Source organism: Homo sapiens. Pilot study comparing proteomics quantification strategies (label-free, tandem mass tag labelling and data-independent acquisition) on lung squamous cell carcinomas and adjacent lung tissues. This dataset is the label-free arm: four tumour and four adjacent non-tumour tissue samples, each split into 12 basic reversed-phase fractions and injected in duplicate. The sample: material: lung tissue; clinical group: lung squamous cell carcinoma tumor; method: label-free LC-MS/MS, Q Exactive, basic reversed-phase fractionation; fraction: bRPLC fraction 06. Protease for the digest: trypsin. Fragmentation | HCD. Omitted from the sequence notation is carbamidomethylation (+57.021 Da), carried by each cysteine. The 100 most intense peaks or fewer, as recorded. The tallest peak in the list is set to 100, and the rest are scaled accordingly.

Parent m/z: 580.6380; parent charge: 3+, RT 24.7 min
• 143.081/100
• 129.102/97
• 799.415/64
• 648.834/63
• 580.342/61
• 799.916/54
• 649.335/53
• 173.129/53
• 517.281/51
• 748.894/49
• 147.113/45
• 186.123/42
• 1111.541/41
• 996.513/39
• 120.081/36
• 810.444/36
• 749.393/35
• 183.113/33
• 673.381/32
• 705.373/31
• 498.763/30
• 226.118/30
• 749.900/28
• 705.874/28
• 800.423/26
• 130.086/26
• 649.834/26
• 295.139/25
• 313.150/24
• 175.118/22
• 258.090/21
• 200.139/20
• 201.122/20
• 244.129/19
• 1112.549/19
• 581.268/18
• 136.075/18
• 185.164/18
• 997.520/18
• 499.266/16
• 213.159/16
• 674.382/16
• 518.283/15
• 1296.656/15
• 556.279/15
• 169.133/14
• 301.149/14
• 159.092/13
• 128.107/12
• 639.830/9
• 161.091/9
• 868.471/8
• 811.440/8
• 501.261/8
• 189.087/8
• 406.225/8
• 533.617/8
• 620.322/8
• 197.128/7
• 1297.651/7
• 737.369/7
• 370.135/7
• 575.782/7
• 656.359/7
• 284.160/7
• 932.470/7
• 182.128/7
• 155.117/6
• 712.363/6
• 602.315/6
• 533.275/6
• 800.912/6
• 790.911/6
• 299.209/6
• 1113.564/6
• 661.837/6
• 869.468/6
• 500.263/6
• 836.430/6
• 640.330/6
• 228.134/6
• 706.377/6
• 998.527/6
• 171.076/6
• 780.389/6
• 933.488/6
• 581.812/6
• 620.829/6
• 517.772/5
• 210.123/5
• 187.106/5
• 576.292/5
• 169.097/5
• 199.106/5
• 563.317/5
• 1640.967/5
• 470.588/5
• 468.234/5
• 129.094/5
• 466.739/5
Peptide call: (carb)-VTSLGKDWHRPCLK, confident, 99%
Formula: C76H122N24O21S; Calculated monoisotopic mass: 1738.8937 Da; Matched intensity: 75%; Organism: Homo sapiens
Fragment matches: 147.113: y1, 517.281: y4, 673.381: y5, 810.444: y6, 996.513: y7, 498.763: y7^2+, 1111.541: y8, 556.279: y8^2+, 620.322: y9^2+, 1296.656: y10, 648.834: y10^2+, 705.373: y11^2+, 470.588: y11^3+, 748.894: y12^2+, 799.415: y13^2+, 143.081: b1, 244.129: b2, 501.261: b5, 129.102: y1-H2O, 130.086: y1-NH3, 499.266: y4-H2O, 656.359: y5-NH3, 639.830: y10-H2O^2+, 790.911: y13-NH3^2+, 226.118: b2-H2O, 313.150: b3-H2O, 161.091: int. TS-CO, 171.076: int. TS-H2O, 173.129: int. SL-CO, 183.113: int. SL-H2O, 186.123: int. GK, 189.087: int. TS, 201.122: int. SL, 258.090: int. PC, 299.209: int. LGK, 301.149: int. GKD, 159.092: Imm-W, 518.283: y4 isotope, 620.829: y9^2+ isotope, 640.330: y10-H2O^2+ isotope, 649.335: y10^2+ isotope, 649.834: y10^2+ 2nd isotope, 674.382: y5 isotope, 705.874: y11^2+ isotope, 706.377: y11^2+ 2nd isotope, 749.393: y12^2+ isotope, 749.900: y12^2+ 2nd isotope, 799.916: y13^2+ isotope, 800.423: y13^2+ 2nd isotope, 811.440: y6 isotope, 997.520: y7 isotope, 998.527: y7 2nd isotope, 1112.549: y8 isotope, 1297.651: y10 isotope